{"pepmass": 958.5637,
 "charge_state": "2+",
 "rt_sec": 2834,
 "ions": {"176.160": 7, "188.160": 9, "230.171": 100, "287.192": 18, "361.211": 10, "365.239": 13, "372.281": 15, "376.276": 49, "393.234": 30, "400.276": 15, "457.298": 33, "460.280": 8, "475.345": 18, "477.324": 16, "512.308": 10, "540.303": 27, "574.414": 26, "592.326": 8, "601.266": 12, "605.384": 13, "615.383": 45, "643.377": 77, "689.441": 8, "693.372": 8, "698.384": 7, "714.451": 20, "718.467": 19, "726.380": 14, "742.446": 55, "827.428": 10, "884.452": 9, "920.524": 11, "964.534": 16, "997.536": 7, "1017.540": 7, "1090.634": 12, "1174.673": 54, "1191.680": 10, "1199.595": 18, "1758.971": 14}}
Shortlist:
- (tmt)-GIGWVPIGSMDVVK(tmt): secure
Modifications: a TMT 6/10/11-plex tag on the N-terminus and a TMT 6/10/11-plex tag on K14 | Calculated mass: 1915.1007 Da | Precursor error: +6.3 ppm | Cleavages seen: 10 of 13 | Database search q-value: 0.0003 | From protein: Nebulin (NEB, P20929) | Organism: Homo sapiens
Peak labels: tag ion (230.171); b4+ (643.377); b5+ (742.446); y9+ (1174.673); y1+ (376.276); a4+ (615.383); b3+ (457.298); y3+ (574.414); a5+ (714.451); y2+ (475.345); b1+ (287.192); y7+ (964.534); a2+ (372.281); b2+ (400.276); int PIGSMD (601.266); y4+ (689.441)

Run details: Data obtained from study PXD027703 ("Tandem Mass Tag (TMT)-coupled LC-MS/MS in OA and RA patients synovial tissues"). organism=Homo sapiens. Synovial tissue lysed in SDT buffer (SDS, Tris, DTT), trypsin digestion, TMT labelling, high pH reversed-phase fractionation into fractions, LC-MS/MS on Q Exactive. Experimental condition: run type: fraction series; material: synovial tissue; mixed groups: rheumatoid arthritis pools and osteoarthritis pools; extract: high pH reversed-phase peptide fraction. Cleaved with trypsin. Fragmentation by HCD; spectra measured on Q Exactive.